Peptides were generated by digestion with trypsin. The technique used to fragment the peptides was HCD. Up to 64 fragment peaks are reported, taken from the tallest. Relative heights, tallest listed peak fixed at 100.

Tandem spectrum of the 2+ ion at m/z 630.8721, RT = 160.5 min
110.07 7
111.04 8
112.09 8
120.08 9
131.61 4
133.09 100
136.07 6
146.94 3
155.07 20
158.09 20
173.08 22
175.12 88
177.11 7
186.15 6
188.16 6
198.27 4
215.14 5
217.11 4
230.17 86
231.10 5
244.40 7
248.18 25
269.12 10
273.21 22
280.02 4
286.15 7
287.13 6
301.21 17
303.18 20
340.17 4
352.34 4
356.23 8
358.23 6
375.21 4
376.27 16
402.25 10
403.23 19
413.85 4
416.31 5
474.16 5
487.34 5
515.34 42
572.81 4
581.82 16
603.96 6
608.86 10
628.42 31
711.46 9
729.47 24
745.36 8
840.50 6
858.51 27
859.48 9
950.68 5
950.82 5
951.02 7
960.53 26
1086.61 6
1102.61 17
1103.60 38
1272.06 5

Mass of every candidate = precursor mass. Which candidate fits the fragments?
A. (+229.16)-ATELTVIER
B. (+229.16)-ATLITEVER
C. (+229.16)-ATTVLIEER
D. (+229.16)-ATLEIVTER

B fits best. Matched b and y ions by option: 6 for A, 11 for B, 6 for C and 7 for D.

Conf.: high, 99%
Peaks accounted for: 112.09 -> imm. R-NH3 | 158.09 -> y1-NH3 | 175.12 -> y1 | 215.14 -> internal-TL | 230.17 -> intact tag | 231.10 -> internal-TE | 273.21 -> a1 | 286.15 -> y2-H2O | 287.13 -> y2-NH3 | 301.21 -> b1 | 402.25 -> b2 | 403.23 -> y3 | 487.34 -> a3 | 515.34 -> b3 | 628.42 -> b4 | 711.46 -> b5-H2O | 729.47 -> b5 | 840.50 -> b6-H2O | 858.51 -> b6 | 859.48 -> y7 | 960.53 -> y8 | 1086.61 -> b8